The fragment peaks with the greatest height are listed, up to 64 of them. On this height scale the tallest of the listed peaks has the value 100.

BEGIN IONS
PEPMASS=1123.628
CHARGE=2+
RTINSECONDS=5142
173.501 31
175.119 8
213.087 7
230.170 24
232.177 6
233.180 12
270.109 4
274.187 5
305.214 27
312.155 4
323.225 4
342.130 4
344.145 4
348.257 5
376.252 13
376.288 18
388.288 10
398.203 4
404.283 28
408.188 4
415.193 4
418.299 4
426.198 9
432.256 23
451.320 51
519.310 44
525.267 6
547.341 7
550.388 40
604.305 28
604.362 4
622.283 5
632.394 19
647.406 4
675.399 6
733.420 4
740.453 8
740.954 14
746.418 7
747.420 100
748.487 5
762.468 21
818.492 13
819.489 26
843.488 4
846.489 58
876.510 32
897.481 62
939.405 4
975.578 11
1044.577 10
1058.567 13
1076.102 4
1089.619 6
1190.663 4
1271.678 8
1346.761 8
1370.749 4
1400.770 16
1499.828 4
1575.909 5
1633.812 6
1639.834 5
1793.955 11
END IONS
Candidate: [TMTpro]-VDIDVPDVNVGGPDVK[TMTpro] [secure, 99%]
Modified residues: a TMTpro tag on the N-terminus and a TMTpro tag on K16; Calculated mass: 2245.2451 Da; Explained intensity: 61%; Bonds covered: 13 of 15; Precursor neutral mass: 2245.241 Da
Annotated peaks: int. PD 213.087; int. GPD 270.109; whole tag 305.214; int. DVP 312.155; int. DID 344.145; a1 376.288; b1 404.283; int. PDVN 426.198; y1 451.320; b2 519.310; int. PDVNV 525.267; y2 550.388; b3 632.394; y3-H2O 647.406; b4 747.420; y4 762.468; a5 818.492; y5 819.489; b5 846.489; y6 876.510; y7 975.578; b7 1058.567; y8 1089.619; b9 1271.678; b10 1370.749; y11 1400.770; y12 1499.828

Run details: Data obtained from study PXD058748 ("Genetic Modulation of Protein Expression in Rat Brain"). In terms of species, the sample is from Rattus norvegicus. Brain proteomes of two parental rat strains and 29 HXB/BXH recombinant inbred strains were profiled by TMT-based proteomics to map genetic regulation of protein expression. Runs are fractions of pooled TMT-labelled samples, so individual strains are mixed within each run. Sample details: material: whole brain. The protease used was trypsin. The measurements used Orbitrap Fusion as the mass spectrometer and HCD for fragmentation.